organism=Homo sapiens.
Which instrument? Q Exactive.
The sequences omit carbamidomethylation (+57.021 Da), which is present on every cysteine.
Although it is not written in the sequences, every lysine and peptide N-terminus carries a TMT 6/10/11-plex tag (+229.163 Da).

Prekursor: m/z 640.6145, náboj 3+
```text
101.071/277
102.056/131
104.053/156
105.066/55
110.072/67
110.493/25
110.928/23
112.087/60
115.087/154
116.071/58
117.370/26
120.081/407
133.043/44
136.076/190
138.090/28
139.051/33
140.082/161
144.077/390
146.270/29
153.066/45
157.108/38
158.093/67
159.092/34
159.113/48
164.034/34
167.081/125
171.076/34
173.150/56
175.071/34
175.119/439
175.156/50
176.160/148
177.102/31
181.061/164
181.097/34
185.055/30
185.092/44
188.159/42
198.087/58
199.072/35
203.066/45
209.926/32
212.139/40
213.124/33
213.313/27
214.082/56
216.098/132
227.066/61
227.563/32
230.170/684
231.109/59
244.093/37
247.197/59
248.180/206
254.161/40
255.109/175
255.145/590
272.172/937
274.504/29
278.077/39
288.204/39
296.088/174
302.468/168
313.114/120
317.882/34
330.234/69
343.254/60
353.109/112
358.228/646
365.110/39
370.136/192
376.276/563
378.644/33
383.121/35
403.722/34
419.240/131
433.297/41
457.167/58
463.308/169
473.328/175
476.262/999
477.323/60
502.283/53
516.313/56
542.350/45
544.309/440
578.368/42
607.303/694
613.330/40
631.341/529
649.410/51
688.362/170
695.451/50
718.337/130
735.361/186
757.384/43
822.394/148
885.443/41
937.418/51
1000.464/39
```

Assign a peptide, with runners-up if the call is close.
QWSGS(+79.97)QDSQMGFPR
Confidence in the match: 98%

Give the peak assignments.
- 101.071: Q immonium
- 104.053: M immonium
- 112.087: R-NH3 immonium
- 120.081: F immonium
- 157.108: y1-H2O+
- 158.093: y1-NH3+
- 159.092: W immonium
- 175.071: internal DS-CO
- 175.119: y1+
- 185.055: internal DS-H2O
- 198.087: internal SQ-H2O
- 203.066: internal DS
- 216.098: internal SQ
- 230.170: whole tag
- 244.093: internal QD
- 254.161: y2-H2O+
- 255.145: y2-NH3+
- 272.172: y2+
- 330.234: a1+
- 358.228: b1+
- 419.240: y3+
- 476.262: y4+
- 516.313: a2+
- 544.309: b2+
- 607.303: y5+
- 613.330: b3-H2O+
- 631.341: b3+
- 688.362: b4+
- 718.337: y6-NH3+
- 735.361: y6+
- 757.384: b5-H3PO4+
- 822.394: y7+
- 885.443: b6-H3PO4+
- 937.418: y8+
- 1000.464: b7-H3PO4+

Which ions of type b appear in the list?
b1, b2, b3 and b4.

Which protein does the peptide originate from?
Coiled-coil domain-containing protein 120 (CCDC120, Q96HB5), residues 327 to 340.

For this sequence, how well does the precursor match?
The error is -1.0 ppm, given a calculated m/z of 640.6151.